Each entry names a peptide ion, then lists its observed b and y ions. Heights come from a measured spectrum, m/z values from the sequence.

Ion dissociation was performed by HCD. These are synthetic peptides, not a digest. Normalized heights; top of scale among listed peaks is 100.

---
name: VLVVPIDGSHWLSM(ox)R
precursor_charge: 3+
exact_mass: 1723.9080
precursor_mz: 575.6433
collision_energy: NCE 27
mz_array: [205.097, 213.160, 312.228, 409.186, 411.297, 495.235, 522.270, 552.748, 609.290, 657.817, 707.351, 708.350, 756.885, 813.427, 845.409, 989.462, 1104.489, 1314.626]
intensity_array: [2, 28, 18, 2, 2, 2, 2, 4, 2, 100, 25, 6, 23, 3, 1, 2, 2, 3]
ann: ["y3++", "b2", "b3", "y3", "b4", "y8++", "y4", "y9++", "y10++", "y11++", "y12++", "y5", "y13++", "y14++", "y6", "y8", "y9", "y11"]

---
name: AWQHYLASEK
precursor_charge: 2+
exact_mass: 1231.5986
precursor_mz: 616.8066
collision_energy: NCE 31
mz_array: [147.113, 258.124, 276.155, 363.187, 386.182, 424.219, 434.225, 488.248, 523.241, 547.309, 581.288, 686.305, 710.372, 799.389, 847.431, 870.426, 975.489]
intensity_array: [46, 51, 10, 26, 15, 16, 33, 16, 16, 38, 42, 26, 60, 19, 100, 13, 46]
ann: ["y1", "b2", "y2", "y3", "b3", "y7++", "y4", "y8++", "b4", "y5", "y9++", "b5", "y6", "b6", "y7", "b7", "y8"]

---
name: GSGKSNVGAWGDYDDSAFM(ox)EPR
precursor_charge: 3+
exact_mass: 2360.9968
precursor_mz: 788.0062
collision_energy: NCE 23
mz_array: [145.061, 175.119, 272.172, 330.177, 348.163, 379.693, 383.681, 401.214, 417.209, 427.197, 472.733, 484.711, 501.244, 531.252, 548.250, 558.757, 623.756, 630.321, 640.289, 681.269, 687.342, 695.318, 697.802, 709.780, 755.316, 758.379, 766.355, 798.832, 802.820, 834.350, 838.338, 853.387, 866.849, 916.383, 944.458, 968.414, 981.402, 1001.480, 1045.923, 1083.441, 1116.507, 1246.505, 1361.531, 1394.597, 1418.553]
intensity_array: [3, 5, 45, 4, 12, 3, 3, 28, 3, 4, 12, 3, 10, 6, 36, 26, 18, 35, 10, 3, 13, 79, 18, 15, 15, 100, 52, 11, 51, 15, 5, 47, 12, 4, 34, 49, 5, 11, 10, 62, 24, 21, 14, 3, 34]
ann: ["b2", "y1", "y2", "b4", "y5++", "b9++", "y6++", "y3", "b5", "y7++", "b10++", "y8++", "b11++", "b6", "y4", "b12++", "y10++", "b7", "b13++", "y11++", "b8", "y5", "b14++", "y12++", "b15++", "b9", "y6", "b16++", "y13++", "b17++", "y14++", "y7", "y15++", "y16++", "b10", "y8", "b19++", "b11", "b20++", "y9", "b12", "y10", "y11", "b14", "y12"]

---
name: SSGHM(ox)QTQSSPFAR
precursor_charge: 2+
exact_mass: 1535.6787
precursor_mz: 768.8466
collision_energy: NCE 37
mz_array: [175.071, 175.119, 246.156, 369.152, 393.224, 490.277, 516.187, 577.309, 644.246, 653.304, 664.341, 725.331, 792.400, 873.352, 893.448, 1021.506, 1168.542]
intensity_array: [3, 39, 14, 85, 5, 56, 21, 30, 6, 9, 58, 3, 56, 3, 88, 100, 17]
ann: ["b2", "y1", "y2", "b4", "y3", "y4", "b5", "y5", "b6", "y11++", "y6", "y13++", "y7", "b8", "y8", "y9", "y10"]

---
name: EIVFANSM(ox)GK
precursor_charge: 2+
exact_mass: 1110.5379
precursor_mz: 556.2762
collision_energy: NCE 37
mz_array: [147.113, 204.134, 243.134, 342.202, 351.170, 385.679, 438.202, 552.245, 623.282, 770.350, 869.419]
intensity_array: [6, 19, 100, 10, 25, 2, 34, 50, 89, 78, 35]
ann: ["y1", "y2", "b2", "b3", "y3", "y7++", "y4", "y5", "y6", "y7", "y8"]

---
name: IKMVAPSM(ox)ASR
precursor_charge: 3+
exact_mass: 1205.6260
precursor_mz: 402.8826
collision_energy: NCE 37
mz_array: [175.119, 240.615, 242.186, 262.151, 284.131, 332.658, 333.188, 373.227, 472.295, 480.223, 543.332, 547.278, 567.255, 664.308, 735.345, 834.414]
intensity_array: [98, 3, 23, 35, 6, 29, 100, 23, 6, 35, 16, 21, 61, 19, 6, 3]
ann: ["y1", "y4++", "b2", "y2", "y5++", "y6++", "y3", "b3", "b4", "y4", "b5", "y10++", "y5", "y6", "y7", "y8"]

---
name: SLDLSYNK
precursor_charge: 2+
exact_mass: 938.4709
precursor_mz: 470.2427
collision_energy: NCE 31
mz_array: [147.113, 201.123, 261.156, 316.150, 424.219, 511.251, 624.335, 739.362]
intensity_array: [19, 67, 40, 41, 25, 42, 23, 100]
ann: ["y1", "b2", "y2", "b3", "y3", "y4", "y5", "y6"]